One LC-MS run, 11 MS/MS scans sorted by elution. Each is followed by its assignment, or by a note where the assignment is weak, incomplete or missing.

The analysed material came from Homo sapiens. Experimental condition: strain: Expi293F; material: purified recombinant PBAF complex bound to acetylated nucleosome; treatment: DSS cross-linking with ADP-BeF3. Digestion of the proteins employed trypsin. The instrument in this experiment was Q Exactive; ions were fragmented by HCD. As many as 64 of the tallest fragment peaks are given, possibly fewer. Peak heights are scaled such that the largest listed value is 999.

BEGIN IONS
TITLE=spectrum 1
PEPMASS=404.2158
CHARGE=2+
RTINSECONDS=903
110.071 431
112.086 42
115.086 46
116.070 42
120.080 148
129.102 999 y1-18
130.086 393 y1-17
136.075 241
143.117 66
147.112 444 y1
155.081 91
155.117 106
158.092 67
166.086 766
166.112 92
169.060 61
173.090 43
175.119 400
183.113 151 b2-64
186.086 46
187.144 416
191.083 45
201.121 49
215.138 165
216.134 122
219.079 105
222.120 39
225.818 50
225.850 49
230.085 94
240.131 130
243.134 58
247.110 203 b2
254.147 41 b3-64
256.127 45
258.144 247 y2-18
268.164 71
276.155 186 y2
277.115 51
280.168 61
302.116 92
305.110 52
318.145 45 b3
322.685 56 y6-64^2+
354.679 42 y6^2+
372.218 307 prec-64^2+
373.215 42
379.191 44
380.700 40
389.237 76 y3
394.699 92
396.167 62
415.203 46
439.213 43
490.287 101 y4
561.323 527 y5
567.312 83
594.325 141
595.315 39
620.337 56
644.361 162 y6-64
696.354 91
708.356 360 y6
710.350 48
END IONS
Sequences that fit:
  VM[Oxidation]ATIEK - 99%
Intensity explained: 45% | Bond coverage: 6 of 6 | From protein: B-cell CLL/lymphoma 7 protein family member C (BCL7C, Q8WUZ0) | Taxon: Homo sapiens | Order taken from the database: none

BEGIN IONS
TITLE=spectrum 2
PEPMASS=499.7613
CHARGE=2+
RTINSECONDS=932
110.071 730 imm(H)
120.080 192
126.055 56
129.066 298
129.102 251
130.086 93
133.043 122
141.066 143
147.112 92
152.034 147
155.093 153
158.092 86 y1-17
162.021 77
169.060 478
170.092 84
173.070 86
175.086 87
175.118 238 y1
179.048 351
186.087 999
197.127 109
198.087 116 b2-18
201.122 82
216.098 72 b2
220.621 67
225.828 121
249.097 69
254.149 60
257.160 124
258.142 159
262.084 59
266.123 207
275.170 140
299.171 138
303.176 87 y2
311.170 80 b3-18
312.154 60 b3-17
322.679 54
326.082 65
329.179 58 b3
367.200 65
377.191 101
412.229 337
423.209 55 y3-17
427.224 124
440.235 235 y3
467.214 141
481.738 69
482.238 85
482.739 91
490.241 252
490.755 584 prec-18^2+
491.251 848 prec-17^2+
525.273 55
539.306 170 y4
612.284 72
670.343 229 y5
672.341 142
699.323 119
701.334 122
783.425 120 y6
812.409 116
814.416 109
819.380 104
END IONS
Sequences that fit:
  SQLMVHQR - 98%
Intensity explained: 34% | Bond coverage: 6 of 7 | From protein: Zinc finger protein 577 (ZNF577, Q9BSK1) | Taxon: Homo sapiens | Order taken from the database: S1-Q2

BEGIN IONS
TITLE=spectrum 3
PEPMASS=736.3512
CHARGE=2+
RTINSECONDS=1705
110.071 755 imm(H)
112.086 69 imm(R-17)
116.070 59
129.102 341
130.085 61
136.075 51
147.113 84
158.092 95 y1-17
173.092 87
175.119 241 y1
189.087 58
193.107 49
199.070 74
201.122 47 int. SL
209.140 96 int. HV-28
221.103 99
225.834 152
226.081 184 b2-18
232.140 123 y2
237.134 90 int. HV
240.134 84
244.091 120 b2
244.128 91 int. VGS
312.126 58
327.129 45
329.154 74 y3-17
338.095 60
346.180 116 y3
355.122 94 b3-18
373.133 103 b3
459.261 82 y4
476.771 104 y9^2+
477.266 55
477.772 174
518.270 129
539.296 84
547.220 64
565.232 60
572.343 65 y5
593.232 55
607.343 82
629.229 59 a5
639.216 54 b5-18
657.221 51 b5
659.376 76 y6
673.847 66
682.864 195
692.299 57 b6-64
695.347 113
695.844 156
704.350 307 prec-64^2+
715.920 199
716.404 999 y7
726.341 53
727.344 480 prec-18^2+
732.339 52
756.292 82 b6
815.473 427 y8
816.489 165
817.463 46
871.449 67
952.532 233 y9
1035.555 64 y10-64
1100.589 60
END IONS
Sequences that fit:
  ENEM[Oxidation]HVGSLLNGR - 99%
Intensity explained: 63% | Bond coverage: 11 of 12 | From protein: AT-rich interactive domain-containing protein 2 (ARID2, Q68CP9) | Taxon: Homo sapiens | Order taken from the database: E1-N2

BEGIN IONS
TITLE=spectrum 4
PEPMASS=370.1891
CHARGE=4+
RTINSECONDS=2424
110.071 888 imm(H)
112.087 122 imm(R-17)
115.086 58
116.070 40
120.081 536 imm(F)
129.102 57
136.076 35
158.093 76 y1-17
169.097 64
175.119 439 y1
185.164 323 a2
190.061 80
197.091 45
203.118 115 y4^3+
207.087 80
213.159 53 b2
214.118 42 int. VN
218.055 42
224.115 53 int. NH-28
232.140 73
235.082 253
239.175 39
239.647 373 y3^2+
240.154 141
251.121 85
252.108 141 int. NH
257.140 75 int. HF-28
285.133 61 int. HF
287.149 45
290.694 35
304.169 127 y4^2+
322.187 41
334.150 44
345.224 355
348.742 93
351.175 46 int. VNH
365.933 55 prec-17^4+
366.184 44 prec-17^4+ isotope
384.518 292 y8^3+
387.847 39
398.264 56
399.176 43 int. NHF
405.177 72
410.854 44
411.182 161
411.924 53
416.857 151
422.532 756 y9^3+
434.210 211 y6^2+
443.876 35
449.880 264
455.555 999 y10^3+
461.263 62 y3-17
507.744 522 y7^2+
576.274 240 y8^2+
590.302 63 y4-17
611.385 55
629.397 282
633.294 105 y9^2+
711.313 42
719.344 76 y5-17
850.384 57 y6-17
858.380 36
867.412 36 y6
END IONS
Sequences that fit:
  LVNHFMEEFRR - 99%
Intensity explained: 70% | Bond coverage: 8 of 10 | Order taken from the database: M6-E7, F9-R10

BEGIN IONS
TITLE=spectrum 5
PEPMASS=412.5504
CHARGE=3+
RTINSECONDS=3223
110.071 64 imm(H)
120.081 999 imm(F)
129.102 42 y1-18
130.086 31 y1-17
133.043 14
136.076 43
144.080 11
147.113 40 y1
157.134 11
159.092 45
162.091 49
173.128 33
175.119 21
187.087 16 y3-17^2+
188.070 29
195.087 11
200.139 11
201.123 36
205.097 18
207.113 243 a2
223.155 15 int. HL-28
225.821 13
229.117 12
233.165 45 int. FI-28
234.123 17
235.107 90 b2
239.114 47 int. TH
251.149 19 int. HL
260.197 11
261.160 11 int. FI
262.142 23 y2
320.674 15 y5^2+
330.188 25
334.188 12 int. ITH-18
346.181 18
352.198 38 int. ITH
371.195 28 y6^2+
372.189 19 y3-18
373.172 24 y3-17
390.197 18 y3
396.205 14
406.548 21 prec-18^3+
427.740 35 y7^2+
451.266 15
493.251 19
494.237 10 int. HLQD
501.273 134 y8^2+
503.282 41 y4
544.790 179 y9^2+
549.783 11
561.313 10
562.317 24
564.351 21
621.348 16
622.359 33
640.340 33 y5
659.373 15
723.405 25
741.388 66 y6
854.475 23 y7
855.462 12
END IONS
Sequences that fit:
  FSFITHLQDK - 99%
Intensity explained: 79% | Bond coverage: 9 of 9 | From protein: AT-rich interactive domain-containing protein 2 (ARID2, Q68CP9) | Taxon: Homo sapiens | Order taken from the database: none

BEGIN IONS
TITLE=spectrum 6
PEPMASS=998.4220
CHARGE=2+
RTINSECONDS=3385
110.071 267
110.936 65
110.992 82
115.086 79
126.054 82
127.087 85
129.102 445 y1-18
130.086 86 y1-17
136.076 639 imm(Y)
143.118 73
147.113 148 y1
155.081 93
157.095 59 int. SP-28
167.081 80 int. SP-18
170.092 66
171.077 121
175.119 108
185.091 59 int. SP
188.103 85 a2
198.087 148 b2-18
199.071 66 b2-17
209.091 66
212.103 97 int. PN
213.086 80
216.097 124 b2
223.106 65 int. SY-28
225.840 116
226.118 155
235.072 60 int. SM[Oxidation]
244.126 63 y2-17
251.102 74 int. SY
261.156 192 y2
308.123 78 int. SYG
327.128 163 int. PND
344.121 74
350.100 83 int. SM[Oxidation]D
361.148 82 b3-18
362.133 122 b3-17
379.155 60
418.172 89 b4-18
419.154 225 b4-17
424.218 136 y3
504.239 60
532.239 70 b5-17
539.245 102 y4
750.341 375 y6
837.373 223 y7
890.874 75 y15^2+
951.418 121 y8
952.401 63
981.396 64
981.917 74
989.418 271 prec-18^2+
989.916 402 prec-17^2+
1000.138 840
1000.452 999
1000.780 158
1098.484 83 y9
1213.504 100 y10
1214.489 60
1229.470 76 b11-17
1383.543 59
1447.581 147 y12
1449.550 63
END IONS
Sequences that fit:
  QSYGLSM[Oxidation]DFNSPNDYNK - 99%
Intensity explained: 57% | Bond coverage: 11 of 16 | From protein: AT-rich interactive domain-containing protein 2 (ARID2, Q68CP9) | Taxon: Homo sapiens | Order taken from the database: Q1-S2, Y3-L5, S6-M7, P12-N13

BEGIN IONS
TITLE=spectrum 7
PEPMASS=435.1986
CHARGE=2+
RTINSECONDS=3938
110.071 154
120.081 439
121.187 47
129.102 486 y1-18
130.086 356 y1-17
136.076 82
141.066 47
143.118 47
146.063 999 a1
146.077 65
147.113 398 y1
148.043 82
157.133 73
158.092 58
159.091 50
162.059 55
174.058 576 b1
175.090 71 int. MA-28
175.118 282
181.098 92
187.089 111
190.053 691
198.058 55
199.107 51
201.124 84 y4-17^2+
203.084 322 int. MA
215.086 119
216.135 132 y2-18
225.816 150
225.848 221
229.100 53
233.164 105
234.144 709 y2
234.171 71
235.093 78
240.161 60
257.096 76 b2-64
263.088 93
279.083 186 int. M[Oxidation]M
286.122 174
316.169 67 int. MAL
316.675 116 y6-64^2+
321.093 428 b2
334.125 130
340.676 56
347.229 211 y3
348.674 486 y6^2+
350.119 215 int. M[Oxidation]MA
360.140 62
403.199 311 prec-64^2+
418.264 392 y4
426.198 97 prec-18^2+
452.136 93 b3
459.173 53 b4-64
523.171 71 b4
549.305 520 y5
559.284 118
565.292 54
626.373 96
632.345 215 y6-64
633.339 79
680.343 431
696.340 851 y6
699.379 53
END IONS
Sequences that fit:
  [Acetyl]-MM[Oxidation]MALSK - 50%
  [Acetyl]-M[Oxidation]MMALSK - 50%
The site of the modification is ambiguous.
From protein: SWI/SNF-related matrix-associated actin-dependent regulator of chromatin subfamily B member 1 (SMARCB1, Q12824) | Taxon: Homo sapiens

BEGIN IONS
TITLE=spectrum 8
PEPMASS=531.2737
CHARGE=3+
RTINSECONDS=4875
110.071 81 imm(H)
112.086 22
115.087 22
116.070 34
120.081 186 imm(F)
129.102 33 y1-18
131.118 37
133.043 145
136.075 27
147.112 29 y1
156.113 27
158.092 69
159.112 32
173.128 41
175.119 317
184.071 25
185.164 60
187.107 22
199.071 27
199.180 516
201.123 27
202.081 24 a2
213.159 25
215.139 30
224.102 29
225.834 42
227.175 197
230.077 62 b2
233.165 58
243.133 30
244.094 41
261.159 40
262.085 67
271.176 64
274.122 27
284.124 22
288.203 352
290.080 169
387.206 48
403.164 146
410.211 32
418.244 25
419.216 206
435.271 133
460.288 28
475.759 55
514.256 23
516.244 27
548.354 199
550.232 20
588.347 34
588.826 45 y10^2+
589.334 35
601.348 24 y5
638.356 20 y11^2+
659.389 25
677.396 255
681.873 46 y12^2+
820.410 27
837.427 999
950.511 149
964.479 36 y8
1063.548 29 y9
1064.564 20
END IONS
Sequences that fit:
  NDSVIVDTFHGLFK - 90%
Intensity explained: 11% | Bond coverage: 7 of 13 | Order taken from the database: N1-D2, D7-F9, H10-F13

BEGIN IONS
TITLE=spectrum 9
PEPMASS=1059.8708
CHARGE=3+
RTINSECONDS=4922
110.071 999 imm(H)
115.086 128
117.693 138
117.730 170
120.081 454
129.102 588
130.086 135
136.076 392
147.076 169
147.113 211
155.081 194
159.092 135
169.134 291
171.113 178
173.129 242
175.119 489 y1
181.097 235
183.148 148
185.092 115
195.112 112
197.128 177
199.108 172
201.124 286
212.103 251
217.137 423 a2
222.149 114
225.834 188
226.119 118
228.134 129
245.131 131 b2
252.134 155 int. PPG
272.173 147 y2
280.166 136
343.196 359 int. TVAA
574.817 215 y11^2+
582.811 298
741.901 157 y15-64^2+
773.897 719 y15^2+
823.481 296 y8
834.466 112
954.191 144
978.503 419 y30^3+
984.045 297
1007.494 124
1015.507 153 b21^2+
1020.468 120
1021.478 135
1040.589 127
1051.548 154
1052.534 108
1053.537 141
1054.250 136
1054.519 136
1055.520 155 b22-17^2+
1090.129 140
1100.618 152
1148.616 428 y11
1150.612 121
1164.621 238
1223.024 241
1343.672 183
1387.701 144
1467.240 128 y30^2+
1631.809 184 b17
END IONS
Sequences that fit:
  MIPTVAANIHPSGSGPTPPGM[Oxidation]PPMPGNILGPR - 35%
  MIPTVAANIHPSGSGPTPPGMPPM[Oxidation]PGNILGPR - 25%
  another sequence or form - 40%
The site of the modification is ambiguous.

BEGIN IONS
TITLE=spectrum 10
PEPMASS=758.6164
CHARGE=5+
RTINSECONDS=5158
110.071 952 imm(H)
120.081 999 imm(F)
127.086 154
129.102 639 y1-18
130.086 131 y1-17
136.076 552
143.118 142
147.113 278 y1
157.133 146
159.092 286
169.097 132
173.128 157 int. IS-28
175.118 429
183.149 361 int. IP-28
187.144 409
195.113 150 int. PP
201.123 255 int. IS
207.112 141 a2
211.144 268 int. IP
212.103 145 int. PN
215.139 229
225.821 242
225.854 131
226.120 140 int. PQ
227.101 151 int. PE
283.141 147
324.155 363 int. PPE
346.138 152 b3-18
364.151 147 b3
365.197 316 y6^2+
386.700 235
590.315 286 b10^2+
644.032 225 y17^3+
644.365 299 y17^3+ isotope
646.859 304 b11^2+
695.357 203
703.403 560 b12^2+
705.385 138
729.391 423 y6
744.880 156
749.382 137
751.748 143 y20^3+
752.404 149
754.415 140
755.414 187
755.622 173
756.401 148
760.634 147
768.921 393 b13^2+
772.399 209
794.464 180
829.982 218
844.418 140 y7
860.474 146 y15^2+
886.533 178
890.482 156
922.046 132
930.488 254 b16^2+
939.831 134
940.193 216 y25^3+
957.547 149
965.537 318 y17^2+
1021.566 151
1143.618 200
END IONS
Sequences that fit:
  FSEIPQRLHALLMPPEPIIINHVISVDPNDQKK - 90%
Intensity explained: 59% | Bond coverage: 11 of 32 | From protein: SWI/SNF-related matrix-associated actin-dependent regulator of chromatin subfamily D member 1 (SMARCD1, Q96GM5) | Taxon: Homo sapiens | Order taken from the database: F1-E3, I4-L8, H9-A10, P14-E16, P17-I18, I19-V26, P28-K32

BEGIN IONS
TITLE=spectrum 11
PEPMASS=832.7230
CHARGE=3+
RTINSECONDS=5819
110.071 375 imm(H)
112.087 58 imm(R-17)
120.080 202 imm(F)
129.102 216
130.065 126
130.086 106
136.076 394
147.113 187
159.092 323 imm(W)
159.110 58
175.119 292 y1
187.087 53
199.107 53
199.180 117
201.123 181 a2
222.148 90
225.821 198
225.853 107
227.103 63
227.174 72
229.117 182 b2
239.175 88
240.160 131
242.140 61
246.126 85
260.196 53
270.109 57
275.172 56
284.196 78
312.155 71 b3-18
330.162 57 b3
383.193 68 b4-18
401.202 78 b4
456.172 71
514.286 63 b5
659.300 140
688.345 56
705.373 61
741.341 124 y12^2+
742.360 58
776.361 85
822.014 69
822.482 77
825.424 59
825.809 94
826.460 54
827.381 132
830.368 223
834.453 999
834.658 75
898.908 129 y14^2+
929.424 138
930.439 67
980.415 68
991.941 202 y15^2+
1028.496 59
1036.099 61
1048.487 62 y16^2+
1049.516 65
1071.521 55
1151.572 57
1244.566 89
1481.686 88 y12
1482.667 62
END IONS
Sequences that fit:
  IDTAIWWEPTGHTFFFQEDR - 90%
Intensity explained: 32% | Bond coverage: 7 of 19 | From protein: Matrix metalloproteinase-15 (MMP15, P51511) | Taxon: Homo sapiens | Order taken from the database: I1-D2, W7-E8, P9-D19